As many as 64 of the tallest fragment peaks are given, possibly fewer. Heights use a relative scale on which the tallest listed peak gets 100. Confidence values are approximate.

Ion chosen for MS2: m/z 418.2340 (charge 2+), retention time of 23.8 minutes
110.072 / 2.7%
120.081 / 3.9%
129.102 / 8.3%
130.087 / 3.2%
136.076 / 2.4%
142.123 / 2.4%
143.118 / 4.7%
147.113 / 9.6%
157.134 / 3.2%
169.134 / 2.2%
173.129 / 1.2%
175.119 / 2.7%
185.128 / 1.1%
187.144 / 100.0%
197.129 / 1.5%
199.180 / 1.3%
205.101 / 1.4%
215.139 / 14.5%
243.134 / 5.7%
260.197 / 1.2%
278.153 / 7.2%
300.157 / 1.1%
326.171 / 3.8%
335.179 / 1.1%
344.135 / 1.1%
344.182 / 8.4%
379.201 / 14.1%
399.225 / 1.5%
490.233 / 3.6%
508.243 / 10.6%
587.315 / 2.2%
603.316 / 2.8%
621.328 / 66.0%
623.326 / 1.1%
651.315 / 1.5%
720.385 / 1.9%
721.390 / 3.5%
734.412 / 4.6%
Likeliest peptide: TIIETMK (confidence 0.99)
Chemical formula: C36H66N8O12S; Calculated mass: 834.4521 Da; Precursor mass error: +1.6 ppm; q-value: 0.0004; Protein: SH3 domain-containing kinase-binding protein 1 (Sh3kbp1, Q8R550); Organism: Mus musculus; Order not fixed by the main ion series: none
Fragment ions: y1+ (147.11) | y2+ (278.15) | y3+ (379.20) | y4+ (508.24) | y5+ (621.33) | y6+ (734.41) | b2+ (215.14) | y1-H2O+ (129.10) | y1-NH3+ (130.09) | y4-H2O+ (490.23) | y5-H2O+ (603.32) | b2-H2O+ (197.13) | a2+ (187.14) | IE internal (243.13) | IET-H2O internal (326.17) | IET internal (344.18)

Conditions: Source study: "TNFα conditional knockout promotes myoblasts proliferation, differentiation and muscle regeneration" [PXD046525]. Taxon: Mus musculus. Experimental condition: material: primary myoblasts; genotype: floxed control (Tnf flox); time: 2 days differentiation; extract: nuclear protein fraction. Digest: trypsin. Fragmentation: HCD; instrument: Orbitrap Exploris 480.